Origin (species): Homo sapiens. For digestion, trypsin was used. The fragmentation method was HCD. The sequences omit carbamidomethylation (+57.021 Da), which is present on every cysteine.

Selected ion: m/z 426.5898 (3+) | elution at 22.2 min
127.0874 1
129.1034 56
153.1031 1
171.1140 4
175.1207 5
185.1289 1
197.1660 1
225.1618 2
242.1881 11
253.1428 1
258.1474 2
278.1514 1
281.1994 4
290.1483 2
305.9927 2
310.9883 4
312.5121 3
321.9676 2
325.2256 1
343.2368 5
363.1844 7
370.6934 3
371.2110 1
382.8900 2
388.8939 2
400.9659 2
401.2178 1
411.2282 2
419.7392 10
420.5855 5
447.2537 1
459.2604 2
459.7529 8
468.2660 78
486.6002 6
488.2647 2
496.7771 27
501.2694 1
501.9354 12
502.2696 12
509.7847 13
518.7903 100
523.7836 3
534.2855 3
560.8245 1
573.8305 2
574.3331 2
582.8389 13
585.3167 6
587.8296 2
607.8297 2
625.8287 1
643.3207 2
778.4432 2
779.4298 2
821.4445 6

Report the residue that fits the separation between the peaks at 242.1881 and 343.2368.
The gap amounts to 101.0487; the matching residue is threonine (T) at residue mass 101.0477.

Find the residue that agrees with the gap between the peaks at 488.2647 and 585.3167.
Difference 97.0520, in line with proline (P) (residue mass 97.0528).

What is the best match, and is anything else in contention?
LKTPPRPQGQR 0.99

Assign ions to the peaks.
y1 at 175.12, b2-NH3 at 225.16, b2 at 242.19, y8(3+) at 312.51, b3-H2O at 325.23, b3 at 343.24, y6(2+) at 371.21, y10(3+) at 388.89, y7-NH3(2+) at 411.23, y7(2+) at 419.74, prec-H2O(3+) at 420.59, y8-NH3(2+) at 459.75, y8(2+) at 468.27, y4 at 488.26, y9-H2O(2+) at 509.78, y9(2+) at 518.79, y10-H2O(2+) at 573.83, y10-H2O(2+) iso1 at 574.33, y10(2+) at 582.84, y5 at 585.32, y7-NH3 at 821.44